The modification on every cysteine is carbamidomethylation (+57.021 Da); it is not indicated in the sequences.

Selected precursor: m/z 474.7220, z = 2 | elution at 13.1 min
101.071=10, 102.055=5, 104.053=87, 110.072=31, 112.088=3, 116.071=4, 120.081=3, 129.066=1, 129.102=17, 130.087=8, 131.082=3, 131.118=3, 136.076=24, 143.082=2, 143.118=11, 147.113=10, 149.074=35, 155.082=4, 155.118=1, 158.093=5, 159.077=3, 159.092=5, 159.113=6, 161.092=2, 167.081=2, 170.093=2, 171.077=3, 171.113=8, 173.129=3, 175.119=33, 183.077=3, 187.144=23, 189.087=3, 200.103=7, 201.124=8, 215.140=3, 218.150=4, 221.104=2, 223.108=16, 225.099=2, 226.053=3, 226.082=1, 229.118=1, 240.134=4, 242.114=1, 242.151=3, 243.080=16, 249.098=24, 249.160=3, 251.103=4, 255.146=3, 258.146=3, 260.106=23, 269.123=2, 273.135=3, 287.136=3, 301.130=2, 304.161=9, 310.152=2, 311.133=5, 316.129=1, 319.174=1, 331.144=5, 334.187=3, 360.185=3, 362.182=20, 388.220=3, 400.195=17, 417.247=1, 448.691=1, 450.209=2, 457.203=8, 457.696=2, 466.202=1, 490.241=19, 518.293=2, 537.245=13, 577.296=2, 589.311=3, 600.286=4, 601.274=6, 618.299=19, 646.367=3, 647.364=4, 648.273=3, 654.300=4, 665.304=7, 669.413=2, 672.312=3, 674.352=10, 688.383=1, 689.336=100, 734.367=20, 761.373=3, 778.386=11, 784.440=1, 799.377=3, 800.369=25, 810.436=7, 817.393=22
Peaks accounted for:
m/z 175.119: y1 +R
m/z 304.161: y2 +E
m/z 490.241: y3 +W
m/z 618.299: y4 +Q
m/z 689.336: y5 +A
m/z 817.393: y6 +Q
m/z 260.106: b2 +MQ
m/z 331.144: b3 +A
m/z 158.093: y1-NH3
m/z 287.136: y2-NH3
m/z 600.286: y4-H2O
m/z 601.274: y4-NH3
m/z 672.312: y5-NH3
m/z 799.377: y6-H2O
m/z 800.369: y6-NH3
m/z 400.195: y6-H2O++
m/z 243.080: b2-NH3
m/z 200.103: int QA
m/z 316.129: int WE
m/z 101.071: immonium Q
m/z 102.055: immonium E
m/z 104.053: immonium M
m/z 112.088: immonium R-NH3
m/z 159.092: immonium W
Peptide: MQAQWER, probability 0.99
Modifications: none | Formula: C40H61N13O12S | Intensity explained: 48% | Bonds covered: 6 of 6 | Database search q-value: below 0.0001 | Order not fixed by the main ion series: none

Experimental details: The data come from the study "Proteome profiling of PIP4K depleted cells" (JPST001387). Origin (species): Homo sapiens. Sample conditions: strain: U2OS; material: cells. Enzyme: trypsin. Acquired on Q Exactive.